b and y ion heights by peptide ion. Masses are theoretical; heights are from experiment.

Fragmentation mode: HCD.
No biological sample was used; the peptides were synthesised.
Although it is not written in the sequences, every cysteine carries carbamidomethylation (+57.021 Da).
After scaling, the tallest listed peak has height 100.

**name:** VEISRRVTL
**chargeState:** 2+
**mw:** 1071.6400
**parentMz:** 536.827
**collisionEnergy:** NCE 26
132.102: 4% y1
229.118: 28% b2
233.150: 12% y2
342.202: 3% b3
366.230: 5% y6(2+)
371.222: 12% b6(2+)
420.756: 7% b7(2+)
422.772: 100% y7(2+)
471.280: 19% b8(2+)
487.293: 2% y8(2+)
488.319: 5% y4
585.336: 4% b5

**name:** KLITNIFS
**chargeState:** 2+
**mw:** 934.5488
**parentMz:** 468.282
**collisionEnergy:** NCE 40
106.050: 81% y1
242.186: 21% b2
253.118: 86% y2
355.270: 71% b3
456.318: 21% b4
570.361: 100% b5
683.445: 87% b6
830.513: 1% b7

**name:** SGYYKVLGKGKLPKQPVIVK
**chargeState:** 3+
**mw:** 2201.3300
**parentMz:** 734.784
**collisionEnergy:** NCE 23
147.113: 29% y1
246.181: 27% y2
308.124: 22% b3
359.265: 4% y3
454.800: 23% y8(2+)
471.187: 5% b4
511.342: 11% y9(2+)
555.386: 12% y5
591.338: 42% b11(2+)
599.282: 6% b5
603.900: 13% y11(2+)
647.880: 100% b12(2+)
683.445: 5% y6
696.458: 26% y13(2+)
698.351: 18% b6
753.000: 28% y14(2+)
760.453: 9% b14(2+)
802.535: 33% y15(2+)
811.435: 14% b7
824.483: 11% b15(2+)
866.582: 26% y16(2+)
908.593: 66% y8
922.543: 16% b17(2+)
948.114: 16% y17(2+)
979.085: 39% b18(2+)
1021.677: 8% y9
1028.620: 41% b19(2+)
1029.646: 12% y18(2+)
1181.668: 6% b11
1294.752: 8% b12